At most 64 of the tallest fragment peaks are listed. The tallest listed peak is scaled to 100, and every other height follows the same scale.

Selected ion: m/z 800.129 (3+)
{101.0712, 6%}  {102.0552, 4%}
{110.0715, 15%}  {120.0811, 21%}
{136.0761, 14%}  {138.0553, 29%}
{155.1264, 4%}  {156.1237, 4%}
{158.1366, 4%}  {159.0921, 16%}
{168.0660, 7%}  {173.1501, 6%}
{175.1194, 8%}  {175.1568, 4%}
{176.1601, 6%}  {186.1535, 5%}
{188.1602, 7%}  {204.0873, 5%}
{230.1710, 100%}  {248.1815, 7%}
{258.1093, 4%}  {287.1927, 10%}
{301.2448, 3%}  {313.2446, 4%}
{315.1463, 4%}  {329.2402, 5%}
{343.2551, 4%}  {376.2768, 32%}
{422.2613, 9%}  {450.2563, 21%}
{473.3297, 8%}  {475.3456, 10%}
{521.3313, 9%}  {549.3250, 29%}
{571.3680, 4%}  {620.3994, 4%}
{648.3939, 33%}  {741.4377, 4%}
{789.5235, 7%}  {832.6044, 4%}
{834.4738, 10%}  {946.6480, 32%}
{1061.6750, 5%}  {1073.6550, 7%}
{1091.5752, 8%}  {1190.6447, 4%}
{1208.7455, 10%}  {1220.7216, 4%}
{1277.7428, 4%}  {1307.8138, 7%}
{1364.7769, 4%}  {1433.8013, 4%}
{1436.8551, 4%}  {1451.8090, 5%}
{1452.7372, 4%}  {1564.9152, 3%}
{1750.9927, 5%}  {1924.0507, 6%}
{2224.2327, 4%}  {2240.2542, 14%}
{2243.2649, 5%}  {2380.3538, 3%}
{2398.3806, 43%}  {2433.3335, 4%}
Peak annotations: 101.0712 -> imm Q, 102.0552 -> imm E, 120.0811 -> imm F, 136.0761 -> imm Y, 159.0921 -> imm W, 230.1710 -> tag ion, 258.1093 -> internal QE, 287.1927 -> b1, 315.1463 -> internal WQ, 376.2768 -> y1, 422.2613 -> a2, 450.2563 -> b2, 475.3456 -> y2, 521.3313 -> a3, 549.3250 -> b3, 620.3994 -> a4, 648.3939 -> b4, 832.6044 -> y3, 834.4738 -> b5, 946.6480 -> y4, 1061.6750 -> y5, 1091.5752 -> b7, 1190.6447 -> b8, 1208.7455 -> y6, 1307.8138 -> y7, 1436.8551 -> y8, 1452.7372 -> b10, 1564.9152 -> y9, 1750.9927 -> y10, 1924.0507 -> b12, 2398.3806 -> precursor
First choice: [TMT6plex]-GYVVWQEVFDNK[TMT6plex]VK[TMT6plex], almost certain
Modifications: a TMT 6/10/11-plex tag on the N-terminus, a TMT 6/10/11-plex tag on K12 and a TMT 6/10/11-plex tag on K14; Formula: C105[13C]12H179N22[15N]3O28; Backbone bonds with an ion: 13 of 13; Protein's organism: Homo sapiens; Precursor neutral mass: 2397.365 Da; Stretches of unproven order: none

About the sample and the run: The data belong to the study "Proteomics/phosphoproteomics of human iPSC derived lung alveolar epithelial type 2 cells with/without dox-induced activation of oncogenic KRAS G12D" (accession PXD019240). The specimen is from Homo sapiens. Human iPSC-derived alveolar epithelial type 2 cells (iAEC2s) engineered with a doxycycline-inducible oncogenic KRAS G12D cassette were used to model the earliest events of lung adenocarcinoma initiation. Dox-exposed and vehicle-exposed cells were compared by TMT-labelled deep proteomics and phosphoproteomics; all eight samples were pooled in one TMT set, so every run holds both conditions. Sample details: strain: iPSC line with NKX2-1 GFP and SFTPC tdTomato reporters; material: iPSC-derived alveolar epithelial type 2 cells; genotype: doxycycline-inducible KRAS G12D in AAVS1; extract: whole proteome; tmt mix: doxycycline vs vehicle. Peptides were produced with trypsin as the protease. Instrument used: Q Exactive HF-X. Multiply charged fragments may be listed at their singly charged m/z, since the data were charge-deconvoluted.